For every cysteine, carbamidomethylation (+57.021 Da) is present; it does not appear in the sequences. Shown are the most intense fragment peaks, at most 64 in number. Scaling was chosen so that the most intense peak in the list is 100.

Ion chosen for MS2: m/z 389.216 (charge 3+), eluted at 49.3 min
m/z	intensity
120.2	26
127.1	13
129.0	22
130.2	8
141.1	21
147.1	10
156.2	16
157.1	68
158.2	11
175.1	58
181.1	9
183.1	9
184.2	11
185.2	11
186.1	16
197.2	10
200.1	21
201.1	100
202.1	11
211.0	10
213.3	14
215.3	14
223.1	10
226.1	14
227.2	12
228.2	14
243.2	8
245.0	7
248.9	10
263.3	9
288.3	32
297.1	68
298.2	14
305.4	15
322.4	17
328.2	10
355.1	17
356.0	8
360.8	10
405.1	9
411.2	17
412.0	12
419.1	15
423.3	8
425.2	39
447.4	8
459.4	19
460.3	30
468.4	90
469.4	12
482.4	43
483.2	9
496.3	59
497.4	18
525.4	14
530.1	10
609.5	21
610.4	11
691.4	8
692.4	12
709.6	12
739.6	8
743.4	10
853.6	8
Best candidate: ALQDELAHLR
Estimated confidence: almost certain
Close rivals: -
Modified residues: none | Bond coverage: 7 of 9 | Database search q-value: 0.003 | Precursor neutral mass: 1164.626 Da | Order not fixed by the main ion series: A1-L2, D4-E5
Labelled peaks:
175.1	y1
288.3	y2
425.2	y3
213.3	y3^2
496.3	y4
248.9	y4^2
609.5	y5
305.4	y5^2
853.6	y7
185.2	b2
482.4	y8-H2O^2
411.2	b4-NH3
157.1	a2 or y1-H2O
497.4	y4 M+1
610.4	y5 M+1

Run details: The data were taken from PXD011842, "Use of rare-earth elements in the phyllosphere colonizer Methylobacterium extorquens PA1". Biological source: Methylorubrum extorquens PA1. Experimental condition: strain: PA1; material: bacterial cells. The digest was prepared with trypsin. Data were collected with HCD fragmentation on Orbitrap Fusion. Fragment m/z values are accurate only to about 0.5.